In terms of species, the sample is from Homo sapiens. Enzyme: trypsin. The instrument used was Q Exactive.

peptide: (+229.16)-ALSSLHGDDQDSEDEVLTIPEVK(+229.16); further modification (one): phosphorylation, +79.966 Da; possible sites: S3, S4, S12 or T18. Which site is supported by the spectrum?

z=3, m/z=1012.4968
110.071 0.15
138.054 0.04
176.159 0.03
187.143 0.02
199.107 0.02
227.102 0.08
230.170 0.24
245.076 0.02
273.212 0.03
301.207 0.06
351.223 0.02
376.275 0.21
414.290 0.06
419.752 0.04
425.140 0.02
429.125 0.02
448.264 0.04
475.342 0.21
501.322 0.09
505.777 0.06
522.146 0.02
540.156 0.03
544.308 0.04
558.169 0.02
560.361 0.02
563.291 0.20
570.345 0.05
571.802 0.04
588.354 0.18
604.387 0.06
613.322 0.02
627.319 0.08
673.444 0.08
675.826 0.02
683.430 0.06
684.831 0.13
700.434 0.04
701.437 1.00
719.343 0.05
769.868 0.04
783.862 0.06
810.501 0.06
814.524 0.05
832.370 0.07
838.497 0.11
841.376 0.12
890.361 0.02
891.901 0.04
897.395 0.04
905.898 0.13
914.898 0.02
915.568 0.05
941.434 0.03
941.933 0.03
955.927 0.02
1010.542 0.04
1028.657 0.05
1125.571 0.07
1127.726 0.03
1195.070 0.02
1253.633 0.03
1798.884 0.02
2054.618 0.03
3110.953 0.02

y6 at 915.568, y7 at 1028.657 and y8 at 1127.726 can be explained by S12 but not by T18. A modification at S12 accounts for b9^2 at 563.291, b4 at 588.354 and b11^2 at 684.831, whereas one at S4 does not. The assignment to S12 agrees with b9^2 at 563.291, b4 at 588.354 and b11^2 at 684.831, while the assignment to S3 does not. Result: site S12, (+229.16)-ALSSLHGDDQDS(+79.97)EDEVLTIPEVK(+229.16).

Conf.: 99%
Fragment matches: imm. H at 110.071; internal-PE-CO at 199.107; internal-PE at 227.102; whole tag at 230.170; internal-ED at 245.076; a1 at 273.212; b1 at 301.207; y4^2 at 351.223; y1 at 376.275; b2 at 414.290; b6^2 at 419.752; internal-HGDD at 425.140; b7^2 at 448.264; y2 at 475.342; b3 at 501.322; b8^2 at 505.777; a4 at 560.361; b9^2 at 563.291; b4-H2O at 570.345; b4 at 588.354; y3 at 604.387; b10^2 at 627.319; a5 at 673.444; b11-H2O^2 at 675.826; b5-H2O at 683.430; b11^2 at 684.831; b5 at 701.437; b12-H3PO4^2 at 719.343; b13-H3PO4^2 at 783.862; a6 at 810.501; y5 at 814.524; b6 at 838.497; b14-H3PO4^2 at 841.376; b14^2 at 890.361; b15-H3PO4^2 at 905.898; y6 at 915.568; b8 at 1010.542; y7 at 1028.657; b9 at 1125.571; y8 at 1127.726; b10 at 1253.633